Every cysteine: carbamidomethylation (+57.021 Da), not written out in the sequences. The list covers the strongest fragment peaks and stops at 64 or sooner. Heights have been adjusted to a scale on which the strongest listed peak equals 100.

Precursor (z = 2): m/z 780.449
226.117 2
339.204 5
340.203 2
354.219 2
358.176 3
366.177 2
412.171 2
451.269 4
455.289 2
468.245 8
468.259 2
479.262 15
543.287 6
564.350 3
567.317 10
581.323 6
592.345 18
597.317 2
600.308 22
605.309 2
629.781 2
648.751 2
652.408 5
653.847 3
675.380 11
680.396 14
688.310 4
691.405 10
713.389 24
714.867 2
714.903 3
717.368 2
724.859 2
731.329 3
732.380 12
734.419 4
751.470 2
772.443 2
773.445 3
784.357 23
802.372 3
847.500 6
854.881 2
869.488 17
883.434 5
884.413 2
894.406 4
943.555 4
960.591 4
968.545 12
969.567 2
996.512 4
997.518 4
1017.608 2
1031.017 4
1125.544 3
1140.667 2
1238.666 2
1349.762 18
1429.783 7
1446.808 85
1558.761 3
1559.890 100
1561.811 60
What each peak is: 366.18 [internal PPNG] | 451.27 [a5] | 479.26 [b5] | 543.29 [y6] | 564.35 [a6] | 592.35 [b6] | 600.31 [y7] | 675.38 [y15 2+] | 691.41 [b7] | 713.39 [y8] | 847.50 [b9] | 869.49 [y10] | 943.56 [b10-NH3] | 960.59 [b10] | 968.55 [y11] | 1017.61 [b11] | 1349.76 [y15] | 1429.78 [y16-NH3] | 1446.81 [y16] | 1559.89 [parent]
Peptide candidates:
1. LPPNGIVGVIGPNGAGK: firm
Modified residues: none
Elemental formula: C70H118N20O20
Monoisotopic mass: 1558.8831 Da
Bonds covered: 8 of 16
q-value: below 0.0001
From protein: Energy-dependent translational throttle protein EttA (ettA, A0A0H3CA59)
Protein positions: 346-362
Protein's organism: Caulobacter vibrioides
Observed mass: 1558.883 Da
Order taken from the database: P3-G5, G8-V9, P12-K17

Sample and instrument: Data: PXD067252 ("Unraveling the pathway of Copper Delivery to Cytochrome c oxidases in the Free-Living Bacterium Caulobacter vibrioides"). Derived from Caulobacter vibrioides NA1000. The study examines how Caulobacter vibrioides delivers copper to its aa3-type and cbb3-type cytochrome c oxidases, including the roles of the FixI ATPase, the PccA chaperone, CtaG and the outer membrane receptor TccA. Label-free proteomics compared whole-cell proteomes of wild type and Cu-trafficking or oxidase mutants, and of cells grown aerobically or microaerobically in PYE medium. Sample conditions: strain: NA1000; material: whole cells. Proteolytic enzyme: trypsin. Spectrometer: timsTOF Pro.